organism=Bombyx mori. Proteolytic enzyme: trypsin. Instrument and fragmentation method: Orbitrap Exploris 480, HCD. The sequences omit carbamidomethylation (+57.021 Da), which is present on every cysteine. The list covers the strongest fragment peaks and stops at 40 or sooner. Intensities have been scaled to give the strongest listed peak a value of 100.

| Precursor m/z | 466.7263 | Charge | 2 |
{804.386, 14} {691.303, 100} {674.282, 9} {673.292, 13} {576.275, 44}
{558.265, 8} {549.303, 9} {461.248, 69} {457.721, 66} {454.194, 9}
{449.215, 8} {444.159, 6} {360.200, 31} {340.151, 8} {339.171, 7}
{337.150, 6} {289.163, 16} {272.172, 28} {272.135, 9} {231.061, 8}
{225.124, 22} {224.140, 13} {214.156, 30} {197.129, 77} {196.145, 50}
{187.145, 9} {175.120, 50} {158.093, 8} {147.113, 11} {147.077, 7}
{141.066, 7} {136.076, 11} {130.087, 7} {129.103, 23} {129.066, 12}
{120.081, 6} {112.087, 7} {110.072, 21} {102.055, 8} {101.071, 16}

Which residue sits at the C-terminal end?
Residue: arginine (R).

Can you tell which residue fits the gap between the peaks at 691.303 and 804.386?
Here the gap is 113.083, a match for leucine or isoleucine (L/I) with its residue mass of 113.084.

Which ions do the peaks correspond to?
- y_1, 175.120
- y_2, 289.163
- y_3, 360.200
- y_4, 461.248
- y_5, 576.275
- y_6, 691.303
- y_7, 804.386
- y_1-NH3, 158.093
- y_2-NH3, 272.135
- y_5-H2O, 558.265
- y_6-H2O, 673.292
- y_6-NH3, 674.282
- y_6-H2O++, 337.150
- b_2-H2O, 224.140
- b_2-NH3, 225.124
- b_3-H2O, 339.171
- b_3-NH3, 340.151
- b_4-H2O, 454.194
- a_1, 101.071
- a_2, 214.156
- parent-H2O++, 457.721
- DD internal, 231.061
- imm(R-NH3), 112.087

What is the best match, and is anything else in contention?
QLDDTANR
Estimated confidence: near certain, 99%

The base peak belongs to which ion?
Assignment for m/z 691.303: y_6, i.e. the last 6 residues (DDTANR), charge 1+.

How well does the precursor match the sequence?
The m/z calculates to 466.7252, so the error is +2.3 ppm.